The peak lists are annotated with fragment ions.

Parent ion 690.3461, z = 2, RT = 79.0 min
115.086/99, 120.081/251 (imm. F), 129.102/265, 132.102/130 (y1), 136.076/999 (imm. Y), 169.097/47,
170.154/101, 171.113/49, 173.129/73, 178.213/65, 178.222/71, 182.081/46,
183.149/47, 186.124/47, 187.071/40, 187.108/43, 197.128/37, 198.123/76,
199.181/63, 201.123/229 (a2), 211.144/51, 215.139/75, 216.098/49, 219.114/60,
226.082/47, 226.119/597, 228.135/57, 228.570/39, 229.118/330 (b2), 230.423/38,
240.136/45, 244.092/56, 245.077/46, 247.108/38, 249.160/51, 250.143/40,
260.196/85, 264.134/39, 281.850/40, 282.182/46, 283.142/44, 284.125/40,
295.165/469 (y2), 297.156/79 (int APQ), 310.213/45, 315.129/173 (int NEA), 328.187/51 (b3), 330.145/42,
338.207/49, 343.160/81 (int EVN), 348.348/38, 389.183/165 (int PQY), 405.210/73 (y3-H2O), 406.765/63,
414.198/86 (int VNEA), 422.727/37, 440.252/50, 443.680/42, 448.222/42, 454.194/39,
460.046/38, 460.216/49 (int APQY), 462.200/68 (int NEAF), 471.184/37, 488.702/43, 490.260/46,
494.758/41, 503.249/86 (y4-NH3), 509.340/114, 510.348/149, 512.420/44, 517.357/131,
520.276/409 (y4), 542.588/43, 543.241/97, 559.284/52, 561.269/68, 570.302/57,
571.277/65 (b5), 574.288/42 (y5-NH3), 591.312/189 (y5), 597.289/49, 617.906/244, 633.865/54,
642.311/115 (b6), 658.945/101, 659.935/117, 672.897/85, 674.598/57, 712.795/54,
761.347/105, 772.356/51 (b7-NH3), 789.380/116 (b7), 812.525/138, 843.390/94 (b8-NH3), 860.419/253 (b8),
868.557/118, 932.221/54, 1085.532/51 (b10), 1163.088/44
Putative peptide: VEVNEAFAPQYL, probability 99%
Modified residues: none | Cleavages seen: 8 of 11 | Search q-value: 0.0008 | Species: Homo sapiens | Observed mass: 1378.678 Da | Residues the ladder does not order: V1-E2, N4-E5, P9-Q10

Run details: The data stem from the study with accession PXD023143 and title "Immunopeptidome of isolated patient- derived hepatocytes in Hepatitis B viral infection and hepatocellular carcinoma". The biological source of the sample is Homo sapiens. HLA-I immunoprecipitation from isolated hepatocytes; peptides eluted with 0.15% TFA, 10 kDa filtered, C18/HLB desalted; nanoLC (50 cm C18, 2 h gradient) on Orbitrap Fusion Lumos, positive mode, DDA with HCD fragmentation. Experimental condition: extract: HLA-I bound peptides (immunoprecipitation). These are peptides measured without any protease digest. Recorded with HCD fragmentation (instrument: Orbitrap Fusion Lumos).